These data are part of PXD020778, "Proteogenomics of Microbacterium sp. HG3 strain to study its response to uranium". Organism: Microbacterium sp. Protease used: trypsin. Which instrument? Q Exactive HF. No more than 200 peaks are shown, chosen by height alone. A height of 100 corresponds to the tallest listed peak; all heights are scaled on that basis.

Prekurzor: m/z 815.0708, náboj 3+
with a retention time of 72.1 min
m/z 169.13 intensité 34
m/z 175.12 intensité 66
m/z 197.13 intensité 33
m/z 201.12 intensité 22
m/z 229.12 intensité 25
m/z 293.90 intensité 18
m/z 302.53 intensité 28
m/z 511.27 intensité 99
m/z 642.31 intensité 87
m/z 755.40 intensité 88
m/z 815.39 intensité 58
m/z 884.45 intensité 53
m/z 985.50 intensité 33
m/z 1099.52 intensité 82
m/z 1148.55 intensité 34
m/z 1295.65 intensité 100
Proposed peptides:
#1 LDVDEERIEPVYTELMGAHAR (prob. 90%)
Modifications: none; Elemental formula: C105H167N29O36S; Calculated mass: 2442.1849 Da; Precursor mass error: +2.3 ppm; Explained intensity: 88%; Residues whose order the peaks leave open: L1-D2, V3-E9, P10-V11, G17-A20
Assigned peaks: 175.12 [y1+ +R], 511.27 [y5+], 642.31 [y6+ +M], 755.40 [y7+ +L], 884.45 [y8+ +E], 985.50 [y9+ +T], 1148.55 [y10+ +Y], 229.12 [b2+ +LD], 1099.52 [b9+], 1295.65 [b11+ +PV], 201.12 [a2+], 169.13 [PV-CO internal], 197.13 [PV internal]